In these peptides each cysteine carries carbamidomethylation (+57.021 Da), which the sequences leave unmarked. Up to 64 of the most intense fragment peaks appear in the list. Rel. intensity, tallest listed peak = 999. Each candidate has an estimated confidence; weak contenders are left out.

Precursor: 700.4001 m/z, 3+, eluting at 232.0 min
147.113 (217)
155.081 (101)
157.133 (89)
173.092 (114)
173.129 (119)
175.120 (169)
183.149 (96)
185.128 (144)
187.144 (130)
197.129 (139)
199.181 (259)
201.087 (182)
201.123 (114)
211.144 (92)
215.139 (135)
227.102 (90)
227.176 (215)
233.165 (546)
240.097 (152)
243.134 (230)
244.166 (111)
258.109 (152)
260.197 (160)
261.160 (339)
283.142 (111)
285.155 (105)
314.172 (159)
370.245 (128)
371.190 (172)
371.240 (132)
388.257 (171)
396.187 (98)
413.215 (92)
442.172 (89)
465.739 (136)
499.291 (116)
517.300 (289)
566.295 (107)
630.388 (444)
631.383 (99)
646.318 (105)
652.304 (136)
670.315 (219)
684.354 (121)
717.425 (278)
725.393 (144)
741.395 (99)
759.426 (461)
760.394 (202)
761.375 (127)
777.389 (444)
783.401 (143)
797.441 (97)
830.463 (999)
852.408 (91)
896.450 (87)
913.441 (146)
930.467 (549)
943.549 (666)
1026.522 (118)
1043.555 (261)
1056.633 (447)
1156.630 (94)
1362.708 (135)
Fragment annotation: 147.113 y1, 260.197 y2, 388.257 y3, 517.300 y4, 630.388 y5, 759.426 y6, 830.463 y7, 943.549 y8, 1056.633 y9, 261.160 b2, 646.318 b5, 930.467 b7, 465.739 b7++, 1043.555 b8, 1156.630 b9, 370.245 y3-H2O, 499.291 y4-H2O, 913.441 b7-NH3, 1026.522 b8-NH3, 233.165 a2, 157.133 internal-LA-CO, 173.092 internal-AE-CO, 185.128 internal-LA, 199.181 internal-IL-CO, 201.087 internal-AE, 215.139 internal-LE-CO, 227.176 internal-IL, 240.097 internal-EQ-H2O, 243.134 internal-LE, 258.109 internal-EQ, 285.155 internal-NK[Acetyl], 314.172 internal-LAE, 413.215 internal-QNK[Acetyl]
Sequence: FLEQQNK[Acetyl]ILLAELEQLK
Estimated probability: 90%
Competing matches: [Acetyl]-FLEQQNKILLAELEQLK 5%
These differ only in where the modification sits.
Modifications: acetylation on K7; Mass error: +5.3 ppm; Cleavages seen: 12 of 16; Taxon: Homo sapiens; Observed mass: 2098.178 Da; Order taken from the database: F1-L2, E3-Q5, N6-K7

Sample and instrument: In terms of species, the sample is from Homo sapiens. The proteins had been digested by trypsin. The method of fragmentation was HCD.